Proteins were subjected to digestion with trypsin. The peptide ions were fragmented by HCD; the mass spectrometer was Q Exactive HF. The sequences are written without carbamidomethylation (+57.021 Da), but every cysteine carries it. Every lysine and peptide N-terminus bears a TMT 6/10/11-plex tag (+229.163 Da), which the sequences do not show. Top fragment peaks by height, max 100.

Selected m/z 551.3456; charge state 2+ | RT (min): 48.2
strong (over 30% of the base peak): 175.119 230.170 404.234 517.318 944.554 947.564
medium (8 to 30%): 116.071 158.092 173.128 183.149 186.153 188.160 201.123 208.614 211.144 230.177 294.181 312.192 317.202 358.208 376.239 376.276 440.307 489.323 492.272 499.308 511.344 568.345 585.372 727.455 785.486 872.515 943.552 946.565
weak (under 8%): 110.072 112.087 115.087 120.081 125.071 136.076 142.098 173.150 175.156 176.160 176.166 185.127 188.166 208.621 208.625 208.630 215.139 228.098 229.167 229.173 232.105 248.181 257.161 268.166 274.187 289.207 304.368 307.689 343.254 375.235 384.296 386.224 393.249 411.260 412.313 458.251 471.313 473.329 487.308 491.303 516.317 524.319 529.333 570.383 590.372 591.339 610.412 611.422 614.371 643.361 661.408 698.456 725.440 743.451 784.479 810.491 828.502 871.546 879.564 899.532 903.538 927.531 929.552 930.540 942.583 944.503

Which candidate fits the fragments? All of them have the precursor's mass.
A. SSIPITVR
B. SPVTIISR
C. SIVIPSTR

Candidate A. Match counts for b and y ions: 13 for A, 7 for B and 4 for C.

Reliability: confident
Assigned peaks: {"R-NH3 immonium": 112.087, "y1-NH3+": 158.092, "y1+": 175.119, "cleaved tag": 230.170, "y2-NH3+": 257.161, "y2+": 274.187, "a1+": 289.207, "int. PIT-H2O": 294.181, "int. PIT": 312.192, "b1+": 317.202, "y3-NH3+": 358.208, "y3+": 375.235, "a2+": 376.239, "b2-H2O+": 386.224, "y7++": 393.249, "b2+": 404.234, "int. SIPI": 411.260, "a3+": 489.323, "b3-H2O+": 499.308, "b3+": 517.318, "y5-NH3+": 568.345, "y5+": 585.372, "b4+": 614.371, "y6+": 698.456, "b5+": 727.455, "y7+": 785.486, "b6-H2O+": 810.491, "b6+": 828.502}